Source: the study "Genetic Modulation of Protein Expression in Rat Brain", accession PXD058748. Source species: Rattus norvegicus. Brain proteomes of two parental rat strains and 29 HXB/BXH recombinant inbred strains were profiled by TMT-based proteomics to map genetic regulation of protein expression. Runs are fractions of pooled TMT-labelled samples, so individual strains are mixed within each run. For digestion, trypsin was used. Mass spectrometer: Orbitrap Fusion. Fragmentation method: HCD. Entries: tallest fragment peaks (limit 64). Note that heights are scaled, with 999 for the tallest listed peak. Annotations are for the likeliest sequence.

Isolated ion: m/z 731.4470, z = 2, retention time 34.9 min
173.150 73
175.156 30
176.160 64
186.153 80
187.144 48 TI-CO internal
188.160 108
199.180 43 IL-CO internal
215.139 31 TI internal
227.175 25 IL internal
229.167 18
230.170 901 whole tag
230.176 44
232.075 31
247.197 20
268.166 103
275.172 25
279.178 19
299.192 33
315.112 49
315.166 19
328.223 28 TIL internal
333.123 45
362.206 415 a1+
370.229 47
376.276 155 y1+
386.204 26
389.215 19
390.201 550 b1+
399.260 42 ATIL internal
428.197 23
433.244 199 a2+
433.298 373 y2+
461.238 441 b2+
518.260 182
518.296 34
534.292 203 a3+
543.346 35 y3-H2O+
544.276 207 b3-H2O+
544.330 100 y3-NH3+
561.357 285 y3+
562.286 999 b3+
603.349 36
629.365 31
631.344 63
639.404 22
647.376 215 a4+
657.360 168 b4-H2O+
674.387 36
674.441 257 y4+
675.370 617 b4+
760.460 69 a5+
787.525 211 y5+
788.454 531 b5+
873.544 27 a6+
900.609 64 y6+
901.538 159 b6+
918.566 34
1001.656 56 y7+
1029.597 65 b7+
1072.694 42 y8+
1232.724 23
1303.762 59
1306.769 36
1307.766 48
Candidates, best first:
- [TMT6plex]-C[Carbamidomethyl]ATILLQGK[TMT6plex] [99%]
Modifications: a TMT 6/10/11-plex tag on the N-terminus, carbamidomethylation on C1 and a TMT 6/10/11-plex tag on K9 | Elemental formula: C59[13C]8H118N14[15N]2O17S | Share of listed intensity explained: 84% | Bonds covered: 8 of 8 | Measured neutral mass: 1460.879 Da | Order not shown by the fragments: none